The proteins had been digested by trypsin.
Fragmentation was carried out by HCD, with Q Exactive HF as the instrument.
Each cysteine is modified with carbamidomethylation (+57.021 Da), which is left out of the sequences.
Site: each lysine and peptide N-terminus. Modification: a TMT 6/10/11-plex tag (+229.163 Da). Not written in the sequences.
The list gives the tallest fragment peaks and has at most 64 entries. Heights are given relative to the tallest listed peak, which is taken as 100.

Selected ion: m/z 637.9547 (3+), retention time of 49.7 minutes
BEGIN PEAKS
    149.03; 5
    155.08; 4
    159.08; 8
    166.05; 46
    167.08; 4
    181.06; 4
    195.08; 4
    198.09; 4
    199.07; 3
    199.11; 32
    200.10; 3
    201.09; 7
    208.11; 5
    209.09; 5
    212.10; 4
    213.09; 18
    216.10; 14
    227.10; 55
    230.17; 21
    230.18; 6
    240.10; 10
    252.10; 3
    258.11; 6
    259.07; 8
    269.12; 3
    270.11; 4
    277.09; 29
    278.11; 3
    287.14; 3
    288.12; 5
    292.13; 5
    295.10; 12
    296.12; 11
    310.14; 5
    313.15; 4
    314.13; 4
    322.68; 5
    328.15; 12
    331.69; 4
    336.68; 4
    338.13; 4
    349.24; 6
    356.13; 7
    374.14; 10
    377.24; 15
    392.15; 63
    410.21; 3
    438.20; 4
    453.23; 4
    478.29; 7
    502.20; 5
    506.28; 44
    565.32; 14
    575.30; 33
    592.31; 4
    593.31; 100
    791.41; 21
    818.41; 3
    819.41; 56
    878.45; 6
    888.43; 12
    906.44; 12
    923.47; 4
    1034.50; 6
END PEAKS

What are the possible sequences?
FESPESQASAEQPEM[Oxidation] - secure, 99%

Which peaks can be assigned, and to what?
b3 = 593.31, y3 = 392.15, b5 = 819.41, int PE = 227.10, y1 = 166.05, b2 = 506.28, b3-H2O = 575.30, int PE-CO = 199.11, y2-H2O = 277.09, tag ion = 230.17, a5 = 791.41, b1 = 377.24, int SQ = 216.10, a3 = 565.32, b6 = 906.44, y3-CH4SO = 328.15, b6-H2O = 888.43, y2 = 295.10, int ESP-H2O = 296.12, int EQ-H2O = 240.10, y3-H2O = 374.14, int AS = 159.08, int AE = 201.09, a2 = 478.29, a1 = 349.24, a6 = 878.45, int EQ = 258.11, b7 = 1034.50, int PE-H2O = 209.09, int SAE = 288.12, y4-H2O = 502.20, int SQ-H2O = 198.09, int ESP = 314.13, int SAE-H2O = 270.11, int SQA = 287.14, int SQA-H2O = 269.12, int QA = 200.10

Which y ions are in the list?
y1, y2 and y3.

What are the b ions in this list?
b1, b2, b3, b5, b6 and b7.

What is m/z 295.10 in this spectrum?
At m/z 295.10 the ion is y2, which denotes the last 2 residues (EM), charge 1+.

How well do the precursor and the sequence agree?
m/z (calc) = 637.9542; error = +0.8 ppm.